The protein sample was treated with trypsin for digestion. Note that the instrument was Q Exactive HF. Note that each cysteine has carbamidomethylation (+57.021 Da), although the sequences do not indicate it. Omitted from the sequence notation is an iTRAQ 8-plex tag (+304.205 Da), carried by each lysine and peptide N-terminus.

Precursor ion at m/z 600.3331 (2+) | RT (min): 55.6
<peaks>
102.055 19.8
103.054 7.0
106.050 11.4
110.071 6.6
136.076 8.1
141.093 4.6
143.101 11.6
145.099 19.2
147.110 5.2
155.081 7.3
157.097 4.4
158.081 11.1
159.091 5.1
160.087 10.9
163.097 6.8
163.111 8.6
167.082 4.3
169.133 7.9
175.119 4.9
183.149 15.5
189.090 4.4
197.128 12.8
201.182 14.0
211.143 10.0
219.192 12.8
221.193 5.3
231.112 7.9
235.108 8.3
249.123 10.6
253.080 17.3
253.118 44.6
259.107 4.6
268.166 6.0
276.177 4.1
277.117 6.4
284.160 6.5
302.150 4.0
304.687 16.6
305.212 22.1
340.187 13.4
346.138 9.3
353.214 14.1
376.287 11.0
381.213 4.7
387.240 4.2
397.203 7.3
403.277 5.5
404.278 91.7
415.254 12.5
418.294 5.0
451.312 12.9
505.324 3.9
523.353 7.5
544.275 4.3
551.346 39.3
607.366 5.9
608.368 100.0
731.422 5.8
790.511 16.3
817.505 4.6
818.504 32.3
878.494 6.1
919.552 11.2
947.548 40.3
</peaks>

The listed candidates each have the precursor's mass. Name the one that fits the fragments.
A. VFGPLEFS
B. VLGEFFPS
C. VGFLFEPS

Select A (VFGPLEFS). The matched b and y ions number 7 for A, 2 for B and 3 for C.

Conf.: secure, 99%
Annotated peaks:
102.06 immonium E
106.05 y1
155.08 internal GP
183.15 internal PL-CO
211.14 internal PL
235.11 y2-H2O
249.12 internal EF-CO
253.12 y2
259.11 internal EF-H2O
268.17 internal GPL
277.12 internal EF
302.15 internal FGP
305.21 tag ion
340.19 internal PLE
376.29 a1
397.20 internal GPLE
404.28 b1
523.35 a2
551.35 b2
608.37 b3
790.51 a5
818.50 b5
919.55 a6
947.55 b6